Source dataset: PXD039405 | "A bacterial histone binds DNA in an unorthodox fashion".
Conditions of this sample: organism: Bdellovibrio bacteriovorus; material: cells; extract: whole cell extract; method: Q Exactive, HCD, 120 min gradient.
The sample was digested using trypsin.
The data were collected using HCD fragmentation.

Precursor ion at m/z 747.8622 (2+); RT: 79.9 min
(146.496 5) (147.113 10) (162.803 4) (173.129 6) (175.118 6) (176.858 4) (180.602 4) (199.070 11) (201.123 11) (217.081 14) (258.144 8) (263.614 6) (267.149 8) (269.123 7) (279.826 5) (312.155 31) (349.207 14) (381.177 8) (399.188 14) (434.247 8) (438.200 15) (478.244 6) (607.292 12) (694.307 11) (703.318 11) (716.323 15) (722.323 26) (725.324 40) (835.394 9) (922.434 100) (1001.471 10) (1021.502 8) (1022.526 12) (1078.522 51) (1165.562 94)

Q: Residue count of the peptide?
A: Residue count: 14.

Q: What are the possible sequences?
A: ESISGVSLDEETTK, probability 99%

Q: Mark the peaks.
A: {"y1": 147.113, "SI-CO internal": 173.129, "b2-H2O": 199.070, "SI internal": 201.123, "b2": 217.081, "ISG internal": 258.144, "b3-H2O": 312.155, "y3": 349.207, "b4-H2O": 399.188, "y5": 607.292, "y6": 722.323, "y8": 922.434, "y9": 1021.502, "y10": 1078.522, "y11": 1165.562}

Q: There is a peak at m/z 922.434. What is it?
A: The ion y8 accounts for m/z 922.434: the last 8 residues (SLDEETTK), charge 1+.